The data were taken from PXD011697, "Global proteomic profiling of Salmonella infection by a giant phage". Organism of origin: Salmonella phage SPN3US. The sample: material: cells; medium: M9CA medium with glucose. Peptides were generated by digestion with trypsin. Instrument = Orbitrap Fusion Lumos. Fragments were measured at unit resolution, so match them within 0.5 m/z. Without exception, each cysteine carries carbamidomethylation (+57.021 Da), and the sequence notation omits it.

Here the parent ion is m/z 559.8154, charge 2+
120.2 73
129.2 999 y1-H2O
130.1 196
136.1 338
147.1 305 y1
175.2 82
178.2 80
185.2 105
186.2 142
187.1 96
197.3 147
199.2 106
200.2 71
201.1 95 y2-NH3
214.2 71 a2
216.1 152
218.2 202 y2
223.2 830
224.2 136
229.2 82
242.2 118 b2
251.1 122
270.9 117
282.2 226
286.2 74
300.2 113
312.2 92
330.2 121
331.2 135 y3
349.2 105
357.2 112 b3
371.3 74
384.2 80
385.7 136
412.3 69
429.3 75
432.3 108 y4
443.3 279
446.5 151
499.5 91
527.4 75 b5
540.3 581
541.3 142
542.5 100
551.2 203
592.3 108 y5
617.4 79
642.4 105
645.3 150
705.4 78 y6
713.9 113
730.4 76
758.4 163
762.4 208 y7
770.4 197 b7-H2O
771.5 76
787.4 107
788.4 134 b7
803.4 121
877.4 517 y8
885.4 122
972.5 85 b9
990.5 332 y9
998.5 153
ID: KLDGLCTLAK [99%]
Molecular formula: C48H87N13O15S
Theoretical neutral mass: 1117.6165 Da
Precursor error: -0.3 ppm
Matched intensity: 36%
Bond coverage: 9 of 9
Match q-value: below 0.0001
Neutral mass: 1117.616 Da
Order taken from the database: none